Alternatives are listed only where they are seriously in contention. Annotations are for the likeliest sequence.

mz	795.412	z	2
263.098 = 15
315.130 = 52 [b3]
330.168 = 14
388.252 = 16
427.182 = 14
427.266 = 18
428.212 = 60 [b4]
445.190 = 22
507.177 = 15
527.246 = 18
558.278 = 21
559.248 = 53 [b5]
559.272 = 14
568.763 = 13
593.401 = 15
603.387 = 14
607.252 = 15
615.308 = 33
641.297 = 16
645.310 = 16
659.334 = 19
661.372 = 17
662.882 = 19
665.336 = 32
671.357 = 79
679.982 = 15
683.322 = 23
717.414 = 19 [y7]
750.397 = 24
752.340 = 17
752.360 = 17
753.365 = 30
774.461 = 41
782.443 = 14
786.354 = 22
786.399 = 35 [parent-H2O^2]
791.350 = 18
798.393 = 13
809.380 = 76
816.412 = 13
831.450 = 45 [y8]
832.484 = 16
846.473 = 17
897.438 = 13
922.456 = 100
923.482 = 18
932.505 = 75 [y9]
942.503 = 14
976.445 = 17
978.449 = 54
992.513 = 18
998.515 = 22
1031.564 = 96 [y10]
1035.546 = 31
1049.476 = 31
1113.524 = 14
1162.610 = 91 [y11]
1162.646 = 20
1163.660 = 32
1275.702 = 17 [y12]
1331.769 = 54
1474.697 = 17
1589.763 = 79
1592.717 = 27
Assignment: (+57.02)-DAALMVTNDGATILK
ID confidence: less likely

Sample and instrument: Organism(s): Mus musculus. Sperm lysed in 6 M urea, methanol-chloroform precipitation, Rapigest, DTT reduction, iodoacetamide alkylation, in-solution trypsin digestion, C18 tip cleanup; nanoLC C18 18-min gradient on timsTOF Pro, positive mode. Sample conditions: material: sperm; genotype: wild type; extract: urea lysate, trypsin digest. The sample was digested using trypsin. Spectrometer: timsTOF Pro.